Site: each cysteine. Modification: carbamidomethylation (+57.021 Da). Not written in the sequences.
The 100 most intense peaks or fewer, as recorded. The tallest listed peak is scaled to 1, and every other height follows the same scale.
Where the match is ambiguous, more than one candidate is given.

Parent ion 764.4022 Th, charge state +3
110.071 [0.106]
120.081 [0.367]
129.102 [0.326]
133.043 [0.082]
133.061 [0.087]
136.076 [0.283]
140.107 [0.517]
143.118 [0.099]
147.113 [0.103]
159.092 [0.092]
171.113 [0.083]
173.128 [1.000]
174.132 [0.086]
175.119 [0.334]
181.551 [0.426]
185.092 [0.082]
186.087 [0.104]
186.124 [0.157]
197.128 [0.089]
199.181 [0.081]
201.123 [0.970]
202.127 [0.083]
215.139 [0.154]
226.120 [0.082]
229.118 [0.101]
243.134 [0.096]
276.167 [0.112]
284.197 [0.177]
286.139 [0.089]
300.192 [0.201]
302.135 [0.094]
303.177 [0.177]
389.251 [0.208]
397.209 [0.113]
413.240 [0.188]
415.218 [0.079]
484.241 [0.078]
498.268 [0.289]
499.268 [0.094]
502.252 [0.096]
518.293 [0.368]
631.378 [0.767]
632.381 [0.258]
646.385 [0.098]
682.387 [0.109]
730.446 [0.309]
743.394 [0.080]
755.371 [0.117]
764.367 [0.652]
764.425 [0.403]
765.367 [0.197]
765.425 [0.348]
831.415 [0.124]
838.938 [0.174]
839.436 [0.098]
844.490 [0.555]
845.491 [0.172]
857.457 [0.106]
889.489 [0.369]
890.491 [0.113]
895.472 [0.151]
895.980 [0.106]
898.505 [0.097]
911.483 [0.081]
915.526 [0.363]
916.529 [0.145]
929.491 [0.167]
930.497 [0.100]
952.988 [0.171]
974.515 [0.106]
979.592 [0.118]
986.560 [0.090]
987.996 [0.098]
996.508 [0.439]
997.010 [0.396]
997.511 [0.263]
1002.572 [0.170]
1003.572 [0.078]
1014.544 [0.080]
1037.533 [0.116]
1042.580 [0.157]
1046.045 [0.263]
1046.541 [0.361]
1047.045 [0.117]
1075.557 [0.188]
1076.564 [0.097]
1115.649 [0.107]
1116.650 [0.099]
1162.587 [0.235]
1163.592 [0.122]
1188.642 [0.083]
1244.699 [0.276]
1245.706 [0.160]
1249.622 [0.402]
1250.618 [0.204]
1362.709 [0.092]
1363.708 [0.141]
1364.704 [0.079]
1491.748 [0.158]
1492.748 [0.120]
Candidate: SLVSDIGKELSSCANVLELTR (99%)
Calculated monoisotopic mass: 2290.1839 Da
Protein: Pseudouridylate synthase TRUB1 (TRUB1, Q8WWH5)
Residues: 257-277
Species: Homo sapiens
Ion assignments: a2 = 173.128; b2 = 201.123; y5 = 631.378; y7 = 844.490; y18++ = 996.508; y11 = 1249.622; y18++ 13C = 997.010; y4 = 518.293; y8 = 915.526; y19++ 13C = 1046.541; y1 = 175.119; y6 = 730.446; y19++ = 1046.045; y18++ 13C2 = 997.511; y5 13C = 632.381; y10 = 1162.587; y3 = 389.251; y11 13C = 1250.618; b3 = 300.192; y9 = 1075.557; y15++ = 838.938; y7 13C = 845.491; y17++ = 952.988; b9 = 929.491; y13 = 1491.748; b10 = 1042.580; y3-H2O++ = 186.124; internal LT = 215.139; y16++ = 895.472; y8 13C = 916.529; y12 13C = 1363.708; y10 13C = 1163.592; y13 13C = 1492.748; y19++ 13C2 = 1047.045; y19-NH3++ = 1037.533; y2 = 276.167; y16++ 13C = 895.980; internal AN = 186.087; internal DI = 229.118; b9 13C = 930.497; internal IG-CO = 143.118; y18-NH3++ = 987.996; y15++ 13C = 839.436; y8-NH3 = 898.505; y9 13C = 1076.564; internal EL = 243.134; b5 = 502.252; internal VSD = 302.135; y12 = 1362.709; internal LT-H2O = 197.128; internal DIG = 286.139; a2 13C = 174.132; internal IG = 171.113; b2 13C = 202.127; imm(C(cam)) = 133.043; b9-H2O = 911.483; internal LVSD = 415.218; y12 13C2 = 1364.704; b5-H2O = 484.241

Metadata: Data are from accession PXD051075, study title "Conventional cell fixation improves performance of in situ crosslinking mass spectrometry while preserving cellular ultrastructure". Organisms in this study: Escherichia coli and Homo sapiens. The study tests whether pre-fixing cells with 4% formaldehyde, optionally followed by Triton X-100 permeabilization, preserves cell structure and improves in situ protein labeling and crosslinking for crosslinking mass spectrometry. These runs are monovalent NHS-ester labeling experiments in A549 lung carcinoma cells, comparing live cells with formaldehyde-fixed and fixed plus permeabilized cells, to measure the percent of the proteome labeled. Sample conditions: strain: A549; material: cells; treatment: no fixation; dose: 1 mM labeling reagent; time: 30 min labeling; medium: Ham's F-12K with 10% FBS. The peptides come from proteins digested with trypsin. For these measurements the instrument was Orbitrap Eclipse and fragmentation was done by HCD.